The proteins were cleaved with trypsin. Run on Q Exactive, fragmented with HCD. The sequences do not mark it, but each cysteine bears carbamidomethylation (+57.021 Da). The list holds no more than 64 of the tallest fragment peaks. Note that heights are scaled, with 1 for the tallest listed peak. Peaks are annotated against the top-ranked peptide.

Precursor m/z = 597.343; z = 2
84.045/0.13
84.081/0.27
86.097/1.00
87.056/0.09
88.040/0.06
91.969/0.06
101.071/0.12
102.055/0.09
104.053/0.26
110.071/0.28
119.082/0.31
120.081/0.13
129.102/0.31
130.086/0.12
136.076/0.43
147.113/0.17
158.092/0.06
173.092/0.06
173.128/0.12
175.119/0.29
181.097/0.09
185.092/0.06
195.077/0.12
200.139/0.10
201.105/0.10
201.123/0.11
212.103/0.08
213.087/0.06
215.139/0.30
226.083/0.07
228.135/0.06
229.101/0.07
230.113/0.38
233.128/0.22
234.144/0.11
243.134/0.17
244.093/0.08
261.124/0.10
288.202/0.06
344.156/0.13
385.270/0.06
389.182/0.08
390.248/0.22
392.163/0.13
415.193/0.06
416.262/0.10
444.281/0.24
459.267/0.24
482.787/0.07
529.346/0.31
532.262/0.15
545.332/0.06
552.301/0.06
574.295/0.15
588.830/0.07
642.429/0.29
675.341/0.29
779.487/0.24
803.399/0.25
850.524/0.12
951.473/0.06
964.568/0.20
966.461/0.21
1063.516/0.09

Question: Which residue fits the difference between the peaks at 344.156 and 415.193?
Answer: The step is 71.037; alanine (A) has residue mass 71.037 and matches it.

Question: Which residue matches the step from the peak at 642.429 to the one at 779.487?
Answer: The separation is 137.058, consistent with histidine (H) at residue mass 137.059.

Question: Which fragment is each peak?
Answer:
84.045,imm Q-NH3
86.097,imm L/I
87.056,imm N
101.071,imm Q
110.071,imm H
158.092,y1-NH3
175.119,y1
212.103,b2-H2O
213.087,b2-NH3
230.113,b2
288.202,y2
344.156,b3
390.248,y6 2+
415.193,b4
416.262,y3
482.787,y8 2+
529.346,y4
588.830,prec-NH3 2+
642.429,y5
779.487,y6
850.524,y7
964.568,y8

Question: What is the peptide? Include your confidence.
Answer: TQNAHILQIR
Probability correct: 99%

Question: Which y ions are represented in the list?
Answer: y1, y2, y3, y4, y5, y6, y7 and y8.

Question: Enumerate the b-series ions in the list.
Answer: b2, b3 and b4.

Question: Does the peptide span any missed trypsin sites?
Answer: None.